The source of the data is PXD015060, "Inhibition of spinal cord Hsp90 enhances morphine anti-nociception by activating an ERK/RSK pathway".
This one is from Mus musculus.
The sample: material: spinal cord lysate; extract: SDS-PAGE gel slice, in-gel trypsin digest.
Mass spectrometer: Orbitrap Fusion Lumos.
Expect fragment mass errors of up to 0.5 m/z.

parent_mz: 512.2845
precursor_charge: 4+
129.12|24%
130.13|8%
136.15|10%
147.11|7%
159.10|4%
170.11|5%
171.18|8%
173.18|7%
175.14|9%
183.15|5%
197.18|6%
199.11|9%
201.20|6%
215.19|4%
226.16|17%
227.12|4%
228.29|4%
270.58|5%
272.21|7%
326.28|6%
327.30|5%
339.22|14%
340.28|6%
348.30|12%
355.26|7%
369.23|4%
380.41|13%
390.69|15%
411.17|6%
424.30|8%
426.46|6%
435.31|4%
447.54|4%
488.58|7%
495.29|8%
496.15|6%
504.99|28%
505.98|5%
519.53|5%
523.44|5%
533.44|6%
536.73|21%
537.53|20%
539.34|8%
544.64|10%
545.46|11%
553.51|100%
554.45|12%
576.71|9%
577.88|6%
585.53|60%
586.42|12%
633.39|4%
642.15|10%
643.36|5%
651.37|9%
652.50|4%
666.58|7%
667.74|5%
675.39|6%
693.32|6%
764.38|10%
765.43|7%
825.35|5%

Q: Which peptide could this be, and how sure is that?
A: VKPTPQLLPPTDRPM[+15.9949]SPR - secure, 99%

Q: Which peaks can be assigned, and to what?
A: 175.14 y1, 228.29 b2, 272.21 y2, 380.41 y6++, 390.69 y10+++, 426.46 b4, 495.29 a5, 523.44 b5, 536.73 y9++ or b10++, 585.53 y10++, 642.15 y11++, 651.37 b6, 652.50 b6 isotope, 764.38 b7

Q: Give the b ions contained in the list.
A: b2, b4, b5, b6 and b7.

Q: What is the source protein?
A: Caskin-1 (Caskin1, Q6P9K8), residues 806 to 823.